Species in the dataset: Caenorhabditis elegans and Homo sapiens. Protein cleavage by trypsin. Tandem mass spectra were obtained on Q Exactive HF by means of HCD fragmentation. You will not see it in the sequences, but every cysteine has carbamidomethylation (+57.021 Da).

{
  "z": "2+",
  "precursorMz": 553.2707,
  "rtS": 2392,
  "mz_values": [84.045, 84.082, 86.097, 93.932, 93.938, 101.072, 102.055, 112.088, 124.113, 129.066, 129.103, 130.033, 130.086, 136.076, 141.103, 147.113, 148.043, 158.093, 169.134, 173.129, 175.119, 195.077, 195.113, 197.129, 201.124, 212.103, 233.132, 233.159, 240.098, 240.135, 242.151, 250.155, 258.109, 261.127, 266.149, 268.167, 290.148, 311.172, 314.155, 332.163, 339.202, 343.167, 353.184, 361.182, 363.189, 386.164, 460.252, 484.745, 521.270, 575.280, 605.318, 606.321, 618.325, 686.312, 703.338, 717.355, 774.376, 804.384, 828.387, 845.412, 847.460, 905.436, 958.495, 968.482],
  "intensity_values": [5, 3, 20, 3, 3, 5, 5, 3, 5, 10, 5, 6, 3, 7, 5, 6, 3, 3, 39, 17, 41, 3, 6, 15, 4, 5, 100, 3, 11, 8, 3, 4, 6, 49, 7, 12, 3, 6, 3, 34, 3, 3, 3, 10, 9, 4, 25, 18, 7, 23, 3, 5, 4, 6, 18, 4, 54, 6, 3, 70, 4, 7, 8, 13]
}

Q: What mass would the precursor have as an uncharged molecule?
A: Subtract 1.00728 from the m/z and multiply the result by 2: 1104.527 Da.

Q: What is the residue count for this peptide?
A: Peptide length = 10 residues.

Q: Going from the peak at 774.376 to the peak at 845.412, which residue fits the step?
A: The distance between the peaks is 71.036, which fits the residue mass of alanine (A), 71.037.

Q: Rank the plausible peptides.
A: M(ox)LAAQDVADR
Confidence: 0.99

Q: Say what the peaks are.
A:
y1	175.119
y2	290.148
y3	361.182
y4	460.252
y5	575.280
y6	703.338
y7	774.376
y8	845.412
y9	958.495
b2	261.127
b3	332.163
y1-17	158.093
y6-17	686.312
y8-17	828.387
b2-64	197.129
b3-64	268.167
b3-18	314.155
b4-64	339.202
a2	233.132
precursor-64^2+	521.270
imm(Q-17)	84.045
imm(L/I)	86.097
imm(Q)	101.072
imm(R-17)	112.088